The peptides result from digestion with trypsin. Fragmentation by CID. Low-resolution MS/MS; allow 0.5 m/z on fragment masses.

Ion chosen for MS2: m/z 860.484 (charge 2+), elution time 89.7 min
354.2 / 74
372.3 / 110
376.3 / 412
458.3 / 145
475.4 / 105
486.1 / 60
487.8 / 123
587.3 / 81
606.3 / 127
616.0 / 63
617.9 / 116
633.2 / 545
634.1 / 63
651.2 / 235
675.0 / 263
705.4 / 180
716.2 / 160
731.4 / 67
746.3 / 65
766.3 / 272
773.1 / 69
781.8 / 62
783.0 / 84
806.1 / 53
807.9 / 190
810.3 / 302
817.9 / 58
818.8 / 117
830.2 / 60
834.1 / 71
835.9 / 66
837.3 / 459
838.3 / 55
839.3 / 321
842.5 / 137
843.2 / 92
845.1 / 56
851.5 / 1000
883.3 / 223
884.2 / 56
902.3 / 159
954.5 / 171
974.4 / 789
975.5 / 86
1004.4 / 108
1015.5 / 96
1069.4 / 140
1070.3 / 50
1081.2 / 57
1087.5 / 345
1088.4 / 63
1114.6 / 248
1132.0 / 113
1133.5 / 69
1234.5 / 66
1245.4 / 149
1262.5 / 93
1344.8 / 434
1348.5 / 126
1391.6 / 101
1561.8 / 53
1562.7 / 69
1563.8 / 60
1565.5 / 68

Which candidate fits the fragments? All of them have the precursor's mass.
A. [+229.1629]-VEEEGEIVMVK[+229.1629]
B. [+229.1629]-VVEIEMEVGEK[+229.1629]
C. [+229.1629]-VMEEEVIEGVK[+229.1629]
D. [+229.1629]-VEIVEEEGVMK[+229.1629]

Answer: A ([+229.1629]-VEEEGEIVMVK[+229.1629]).

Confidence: 99%
Assignments:
m/z 376.3: y1
m/z 458.3: b2
m/z 475.4: y2
m/z 587.3: b3
m/z 606.3: y3
m/z 705.4: y4
m/z 716.2: b4
m/z 851.5: precursor-H2O²⁺
m/z 902.3: b6
m/z 1004.4: y7
m/z 1015.5: b7
m/z 1114.6: b8
m/z 1133.5: y8
m/z 1245.4: b9
m/z 1262.5: y9
m/z 1344.8: b10
m/z 1391.6: y10